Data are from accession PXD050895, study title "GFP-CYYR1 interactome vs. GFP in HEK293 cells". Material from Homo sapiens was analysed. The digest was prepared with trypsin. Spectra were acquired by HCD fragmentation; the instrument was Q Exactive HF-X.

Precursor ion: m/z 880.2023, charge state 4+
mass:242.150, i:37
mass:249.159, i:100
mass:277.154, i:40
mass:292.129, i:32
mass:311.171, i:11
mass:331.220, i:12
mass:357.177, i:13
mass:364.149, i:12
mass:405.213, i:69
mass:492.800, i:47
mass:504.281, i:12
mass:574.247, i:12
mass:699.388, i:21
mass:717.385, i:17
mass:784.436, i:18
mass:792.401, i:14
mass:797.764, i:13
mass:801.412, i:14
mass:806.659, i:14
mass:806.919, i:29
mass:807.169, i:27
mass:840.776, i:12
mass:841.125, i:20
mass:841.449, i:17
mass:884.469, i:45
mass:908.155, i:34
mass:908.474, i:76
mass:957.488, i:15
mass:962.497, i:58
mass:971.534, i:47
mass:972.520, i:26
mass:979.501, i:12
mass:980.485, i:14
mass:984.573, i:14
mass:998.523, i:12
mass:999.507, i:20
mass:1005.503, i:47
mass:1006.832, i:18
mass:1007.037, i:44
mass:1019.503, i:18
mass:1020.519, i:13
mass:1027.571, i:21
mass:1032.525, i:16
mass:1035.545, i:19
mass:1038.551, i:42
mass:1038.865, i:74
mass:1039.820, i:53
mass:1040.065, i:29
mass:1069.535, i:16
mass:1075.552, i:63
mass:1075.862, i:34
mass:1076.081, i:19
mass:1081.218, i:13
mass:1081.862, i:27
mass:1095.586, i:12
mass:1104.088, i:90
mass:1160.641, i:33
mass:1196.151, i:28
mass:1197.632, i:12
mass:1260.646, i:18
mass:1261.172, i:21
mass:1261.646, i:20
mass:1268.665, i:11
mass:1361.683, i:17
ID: LYQVEYAMEAIGHAGTCLGILANDGVLLAAERR
Match probability: 0.99
Modifications: none | Chemical formula: C154H249N43O47S2 | Calculated mass: 3516.7857 Da | Precursor error: -1.6 ppm | Cleavages seen: 17 of 32 | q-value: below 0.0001 | Protein match: Proteasome subunit alpha type-4 (PSMA4, P25789)
Peaks accounted for: 331.220 [y2], 492.800 [y9++], 699.388 [y13++], 784.436 [y15++], 971.534 [y19++], 1007.037 [y20++], 717.385 [y21+++], 1104.088 [y22++], 1160.641 [y23++], 1196.151 [y24++], 797.764 [y24+++], 1260.646 [y25++], 840.776 [y25+++], 884.469 [y26+++], 908.155 [y27+++], 962.497 [y28+++], 1005.503 [y29+++], 1038.551 [y30+++], 1081.218 [y31+++], 277.154 [b2], 405.213 [b3], 504.281 [b4], 998.523 [y20-NH3++], 1095.586 [y22-NH3++], 249.159 [a2], 242.150 [AIG internal], 292.129 [YQ internal], 357.177 [QVE internal], 364.149 [EYA internal]